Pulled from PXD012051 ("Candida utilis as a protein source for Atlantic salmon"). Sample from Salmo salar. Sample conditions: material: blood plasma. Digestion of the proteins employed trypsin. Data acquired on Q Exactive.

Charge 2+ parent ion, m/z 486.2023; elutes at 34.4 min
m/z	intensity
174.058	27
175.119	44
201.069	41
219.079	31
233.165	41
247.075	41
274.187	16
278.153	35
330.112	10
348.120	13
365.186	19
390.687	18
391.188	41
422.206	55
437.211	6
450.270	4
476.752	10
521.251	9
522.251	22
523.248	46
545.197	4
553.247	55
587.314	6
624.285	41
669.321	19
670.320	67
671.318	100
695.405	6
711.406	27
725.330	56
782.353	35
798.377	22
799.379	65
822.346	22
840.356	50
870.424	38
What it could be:
#1 MDTAMGSMK	firm, 99%
Mods: none | Molecular formula: C37H66N10O14S3 | Calculated mass: 970.3922 Da | Matched intensity: 37% | Backbone bonds with an ion: 7 of 8 | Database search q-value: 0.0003 | Source protein: Apolipoprotein B-100 (apoba, A0A1S3SQ44) | Location: 625-633 | Protein's organism: Salmo salar | Order not fixed by the main ion series: M8-K9
Matched peaks:
174.058	27	unassigned
175.119	44	unassigned
201.069	41	unassigned
219.079	31	a2
233.165	41	unassigned
247.075	41	b2
274.187	16	unassigned
278.153	35	y2
330.112	10	b3-H2O
348.120	13	b3
365.186	19	y3
390.687	18	unassigned
391.188	41	unassigned
422.206	55	y4
437.211	6	unassigned
450.270	4	unassigned
476.752	10	unassigned
521.251	9	unassigned
522.251	22	unassigned
523.248	46	unassigned
545.197	4	unassigned
553.247	55	y5
587.314	6	unassigned
624.285	41	y6
669.321	19	unassigned
670.320	67	unassigned
671.318	100	unassigned
695.405	6	unassigned
711.406	27	unassigned
725.330	56	y7
782.353	35	unassigned
798.377	22	unassigned
799.379	65	unassigned
822.346	22	y8-H2O
840.356	50	y8
870.424	38	unassigned